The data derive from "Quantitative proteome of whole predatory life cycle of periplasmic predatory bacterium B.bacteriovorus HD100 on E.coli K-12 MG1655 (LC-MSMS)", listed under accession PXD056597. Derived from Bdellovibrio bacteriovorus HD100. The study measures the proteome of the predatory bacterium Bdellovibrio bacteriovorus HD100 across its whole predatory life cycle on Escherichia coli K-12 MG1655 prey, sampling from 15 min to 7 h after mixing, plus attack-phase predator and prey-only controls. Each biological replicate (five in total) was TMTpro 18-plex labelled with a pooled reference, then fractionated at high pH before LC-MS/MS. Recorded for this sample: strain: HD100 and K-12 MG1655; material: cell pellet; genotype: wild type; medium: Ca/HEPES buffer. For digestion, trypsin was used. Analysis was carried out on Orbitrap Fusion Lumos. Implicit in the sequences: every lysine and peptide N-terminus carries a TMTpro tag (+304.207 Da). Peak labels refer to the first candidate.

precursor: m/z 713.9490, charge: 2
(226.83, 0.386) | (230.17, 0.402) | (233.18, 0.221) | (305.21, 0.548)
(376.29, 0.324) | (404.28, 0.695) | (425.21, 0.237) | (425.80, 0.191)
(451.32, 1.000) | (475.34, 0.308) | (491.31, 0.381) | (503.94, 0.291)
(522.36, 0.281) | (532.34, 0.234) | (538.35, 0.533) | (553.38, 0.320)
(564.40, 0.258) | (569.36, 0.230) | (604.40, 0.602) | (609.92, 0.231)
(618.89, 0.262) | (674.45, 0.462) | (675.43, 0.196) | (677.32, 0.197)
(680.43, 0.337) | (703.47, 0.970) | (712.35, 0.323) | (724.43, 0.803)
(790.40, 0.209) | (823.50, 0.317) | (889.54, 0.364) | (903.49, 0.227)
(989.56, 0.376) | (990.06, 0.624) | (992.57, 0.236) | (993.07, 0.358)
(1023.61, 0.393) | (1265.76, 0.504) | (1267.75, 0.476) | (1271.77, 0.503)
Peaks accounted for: 451.32 = y1 +K | 538.35 = y2 +S | 724.43 = y3 +W | 823.50 = y4 +V | 1023.61 = y6 +SL | 404.28 = b1 +V | 491.31 = b2 +S | 604.40 = b3 +L | 703.47 = b4 +V | 889.54 = b5 +W | 376.29 = a1 | 305.21 = intact tag
Candidate sequences:
1) VSLVWSK, 99%
Chemical formula: C55[13C]14H113N11[15N]4O16
Calculated monoisotopic mass: 1425.8841 Da
Precursor mass error: -0.4 ppm
Intensity explained: 44%
Cleavages seen: 6 of 6
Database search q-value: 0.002
Protein match: Putative lipoprotein (Bd0296, Q6MR05)
Residues: 200-206
Protein's organism: Bdellovibrio bacteriovorus
Observed mass: 1425.883 Da
Order not shown by the fragments: none